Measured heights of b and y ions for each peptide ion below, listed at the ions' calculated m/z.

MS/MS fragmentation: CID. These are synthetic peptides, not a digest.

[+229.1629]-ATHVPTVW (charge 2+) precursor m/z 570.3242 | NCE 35
205.0972 | 1.0 (y1)
304.1656 | 6.0 (y2)
319.6948 | 5.0 (b4^2)
368.2212 | 2.0 (b5^2)
418.7450 | 16.0 (b6^2)
468.2792 | 40.0 (b7^2)
502.2660 | 63.0 (y4)
539.3139 | 14.0 (b3)
601.3344 | 3.0 (y5)
638.3823 | 100.0 (b4)
836.4828 | 4.0 (b6)
935.5512 | 2.0 (b7)

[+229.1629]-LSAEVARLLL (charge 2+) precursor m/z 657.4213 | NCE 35
245.1860 | 5.0 (y2)
293.2078 | 2.0 (y5^2)
342.7420 | 4.0 (y6^2)
343.2543 | 32.0 (b1)
358.2700 | 1.0 (y3)
430.2863 | 19.0 (b2)
478.7899 | 100.0 (b7^2)
486.2979 | 2.0 (y9^2)
501.3234 | 14.0 (b3)
514.3712 | 15.0 (y4)
535.3320 | 56.0 (b8^2)
585.4083 | 12.0 (y5)
591.8740 | 100.0 (b9^2)
630.3660 | 75.0 (b4)
684.4767 | 48.0 (y6)
729.4344 | 49.0 (b5)
800.4716 | 22.0 (b6)
813.5193 | 15.0 (y7)
884.5564 | 24.0 (y8)
956.5726 | 2.0 (b7)
971.5884 | 89.0 (y9)
1069.6567 | 4.0 (b8)
1182.7407 | 2.0 (b9)

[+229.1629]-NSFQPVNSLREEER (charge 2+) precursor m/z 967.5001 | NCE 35
304.1616 | 19.3 (y2)
344.2131 | 10.5 (b1)
431.2452 | 12.3 (b2)
433.2041 | 12.3 (y3)
562.2467 | 8.8 (y4)
566.2913 | 1.8 (y9^2)
578.3136 | 29.8 (b3)
678.8469 | 15.8 (y11^2)
686.8804 | 7.0 (b10^2)
706.3721 | 68.4 (b4)
718.3478 | 1.8 (y5)
751.4017 | 8.8 (b11^2)
752.3812 | 7.0 (y12^2)
795.8972 | 14.0 (y13^2)
803.4249 | 8.8 (b5)
815.9230 | 10.5 (b12^2)
831.4319 | 3.5 (y6)
880.4443 | 100.0 (b13^2)
902.4933 | 21.1 (b6)
918.4639 | 54.4 (y7)
1016.5363 | 17.5 (b7)
1032.5068 | 8.8 (y8)
1103.5682 | 5.3 (b8)
1216.6523 | 5.3 (b9)
1228.6281 | 14.0 (y10)
1356.6866 | 3.5 (y11)
1372.7534 | 7.0 (b10)
1501.7960 | 12.3 (b11)
1503.7550 | 7.0 (y12)
1630.8386 | 33.3 (b12)
1759.8812 | 24.6 (b13)

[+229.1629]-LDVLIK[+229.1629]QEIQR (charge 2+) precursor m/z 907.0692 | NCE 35
303.1775 | 2.0 (y2)
343.2543 | 9.0 (b1)
416.2616 | 16.0 (y3)
458.2812 | 59.0 (b2)
515.8140 | 4.0 (y6^2)
545.3042 | 7.0 (y4)
557.3496 | 22.0 (b3)
570.8915 | 3.0 (b6^2)
572.3560 | 13.0 (y7^2)
628.8980 | 9.0 (y8^2)
634.9208 | 5.0 (b7^2)
670.4337 | 34.0 (b4)
673.3628 | 24.0 (y5)
678.4323 | 100.0 (y9^2)
699.4421 | 25.0 (b8^2)
735.9457 | 13.0 (y10^2)
755.9841 | 15.0 (b9^2)
783.5178 | 24.0 (b5)
820.0134 | 26.0 (b10^2)
1030.6206 | 35.0 (y6)
1140.7756 | 13.0 (b6)
1143.7047 | 25.0 (y7)
1256.7888 | 24.0 (y8)
1268.8342 | 6.0 (b7)
1355.8572 | 40.0 (y9)
1397.8768 | 20.0 (b8)
1470.8842 | 19.0 (y10)
1510.9609 | 7.0 (b9)
1639.0194 | 16.0 (b10)

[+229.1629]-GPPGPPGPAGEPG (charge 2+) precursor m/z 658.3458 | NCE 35
287.1917 | 7.2 (b1)
302.1347 | 2.1 (y3)
359.1561 | 3.1 (y4)
384.2444 | 2.1 (b2)
430.1932 | 1.0 (y5)
527.2460 | 11.3 (y6)
538.3187 | 33.0 (b4)
584.2675 | 5.2 (y7)
635.3714 | 19.6 (b5)
681.3203 | 4.1 (y8)
732.4242 | 2.1 (b6)
778.3730 | 16.5 (y9)
789.4457 | 16.5 (b7)
886.4984 | 1.0 (b8)
932.4472 | 1.0 (y11)
957.5355 | 11.3 (b9)
1014.5570 | 4.1 (b10)
1029.5000 | 4.1 (y12)
1143.5996 | 100.0 (b11)

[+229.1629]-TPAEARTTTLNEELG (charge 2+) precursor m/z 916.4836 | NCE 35
331.2179 | 14.0 (b1)
499.3078 | 3.0 (b3)
529.2956 | 1.0 (b8^2)
579.8195 | 1.0 (b9^2)
628.3503 | 18.0 (b4)
636.3615 | 3.0 (b10^2)
674.3356 | 1.0 (y6)
693.3829 | 10.0 (b11^2)
699.3875 | 4.0 (b5)
757.9042 | 29.0 (b12^2)
822.4255 | 100.0 (b13^2)
855.4886 | 4.0 (b6)
876.4309 | 1.0 (y8)
878.9676 | 52.0 (b14^2)
956.5363 | 1.0 (b7)
1057.5840 | 1.0 (b8)
1133.5797 | 2.0 (y10)
1158.6316 | 1.0 (b9)
1204.6168 | 22.0 (y11)
1271.7157 | 3.0 (b10)
1333.6594 | 2.0 (y12)
1385.7587 | 2.0 (b11)
1404.6965 | 1.0 (y13)
1501.7493 | 40.0 (y14)
1514.8011 | 1.0 (b12)

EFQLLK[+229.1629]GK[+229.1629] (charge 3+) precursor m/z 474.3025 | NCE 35
188.6415 | 2.0 (y1^2)
277.1183 | 2.0 (b2)
376.2757 | 16.0 (y1)
395.7812 | 100.0 (y3^2)
405.1768 | 6.0 (b3)
433.2972 | 81.0 (y2)
452.3232 | 64.0 (y4^2)
494.8051 | 51.0 (b6^2)
508.8653 | 33.0 (y5^2)
518.2609 | 6.0 (b4)
523.3158 | 5.0 (b7^2)
572.8945 | 16.0 (y6^2)
631.3450 | 12.0 (b5)

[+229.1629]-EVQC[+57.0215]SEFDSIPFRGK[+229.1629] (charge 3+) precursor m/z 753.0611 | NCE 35
359.2128 | 10.0 (b1)
376.2757 | 3.0 (y1)
433.2972 | 7.0 (y2)
458.2812 | 7.0 (b2)
473.8054 | 2.0 (y6^2)
517.3214 | 100.0 (y7^2)
574.8349 | 3.0 (y8^2)
586.3398 | 7.0 (b3)
648.3691 | 21.0 (y9^2)
736.4667 | 3.0 (y4)
746.3704 | 4.0 (b4)
833.5195 | 13.0 (y5)
836.4218 | 8.0 (y12^2)
900.4510 | 12.0 (y13^2)
912.9431 | 4.0 (b13^2)
941.4538 | 2.0 (b14^2)
946.6036 | 1.0 (y6)
949.9852 | 24.0 (y14^2)
962.4451 | 14.0 (b6)
1033.6356 | 6.0 (y7)
1109.5134 | 2.0 (b7)
1148.6625 | 1.0 (y8)
1224.5404 | 41.0 (b8)
1295.7310 | 1.0 (y9)
1311.5724 | 4.0 (b9)
1424.7736 | 3.0 (y10)

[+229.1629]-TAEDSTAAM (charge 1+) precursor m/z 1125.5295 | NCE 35
331.2179 | 2.0 (b1)
402.2550 | 5.0 (b2)
531.2976 | 14.0 (b3)
646.3245 | 84.0 (b4)
733.3566 | 19.0 (b5)
834.4042 | 38.0 (b6)
905.4413 | 82.0 (b7)
976.4785 | 100.0 (b8)

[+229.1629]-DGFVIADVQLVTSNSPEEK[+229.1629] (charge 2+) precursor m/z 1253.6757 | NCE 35
376.2757 | 6.0 (y1)
402.2186 | 4.0 (b2)
505.3183 | 9.0 (y2)
549.2870 | 24.0 (b3)
634.3609 | 2.0 (y3)
648.3555 | 35.0 (b4)
731.4137 | 37.0 (y4)
761.4395 | 32.0 (b5)
818.4457 | 19.0 (y5)
832.4766 | 21.0 (b6)
932.4886 | 14.0 (y6)
947.5035 | 100.0 (b7)
1019.5207 | 30.0 (y7)
1046.5720 | 33.0 (b8)
1120.5684 | 78.0 (y8)
1174.6306 | 42.0 (b9)
1219.6367 | 33.0 (y9)
1287.7146 | 33.0 (b10)
1332.7208 | 24.0 (y10)
1386.7831 | 46.0 (b11)
1460.7794 | 20.0 (y11)
1487.8307 | 10.0 (b12)
1559.8478 | 45.0 (y12)
1574.8628 | 2.0 (b13)
1674.8748 | 15.0 (y13)
1688.9056 | 6.0 (b14)
1745.9119 | 20.0 (y14)
1775.9377 | 9.0 (b15)
1858.9960 | 11.0 (y15)
1958.0643 | 3.0 (y16)

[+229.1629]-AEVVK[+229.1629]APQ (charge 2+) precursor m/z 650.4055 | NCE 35
244.1292 | 9.0 (y2)
301.2073 | 6.0 (b1)
315.1663 | 1.0 (y3)
336.7157 | 1.0 (y4^2)
386.2499 | 2.0 (y5^2)
430.2499 | 22.0 (b2)
435.7841 | 3.0 (y6^2)
493.3260 | 75.0 (b5^2)
500.3055 | 1.0 (y7^2)
528.8445 | 100.0 (b6^2)
529.3184 | 64.0 (b3)
577.3709 | 23.0 (b7^2)
628.3867 | 44.0 (b4)
672.4242 | 17.0 (y4)
771.4926 | 19.0 (y5)
870.5610 | 14.0 (y6)
985.6447 | 6.0 (b5)
999.6036 | 10.0 (y7)
1056.6818 | 16.0 (b6)

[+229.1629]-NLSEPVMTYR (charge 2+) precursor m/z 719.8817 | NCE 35
338.1823 | 3.8 (y2)
344.2131 | 30.8 (b1)
439.2299 | 3.8 (y3)
457.2972 | 26.9 (b2)
544.3292 | 23.1 (b3)
570.2704 | 7.7 (y4)
669.3389 | 30.8 (y5)
673.3718 | 100.0 (b4)
766.3916 | 92.3 (y6)
770.4246 | 7.7 (b5)
869.4930 | 34.6 (b6)
895.4342 | 19.2 (y7)
982.4662 | 50.0 (y8)
1000.5335 | 23.1 (b7)
1095.5503 | 26.9 (y9)
1101.5812 | 7.7 (b8)
1264.6445 | 19.2 (b9)

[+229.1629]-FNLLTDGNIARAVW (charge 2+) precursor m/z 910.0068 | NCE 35
377.2386 | 7.1 (b1)
491.2816 | 9.1 (b2)
501.2618 | 1.0 (y9^2)
531.3038 | 3.0 (y4)
602.3409 | 4.0 (y5)
604.3656 | 20.2 (b3)
608.3276 | 4.0 (y11^2)
664.8697 | 6.1 (y12^2)
715.4250 | 6.1 (y6)
717.4497 | 24.2 (b4)
722.9091 | 32.3 (b11^2)
758.4277 | 28.3 (b12^2)
807.9619 | 35.4 (b13^2)
818.4974 | 6.1 (b5)
829.4679 | 8.1 (y7)
886.4894 | 100.0 (y8)
933.5243 | 75.8 (b6)
990.5458 | 6.1 (b7)
1001.5163 | 13.1 (y9)
1102.5640 | 15.1 (y10)
1104.5887 | 7.1 (b8)
1215.6481 | 12.1 (y11)
1217.6727 | 5.1 (b9)
1288.7098 | 2.0 (b10)
1328.7321 | 6.1 (y12)
1442.7750 | 11.1 (y13)
1444.8110 | 3.0 (b11)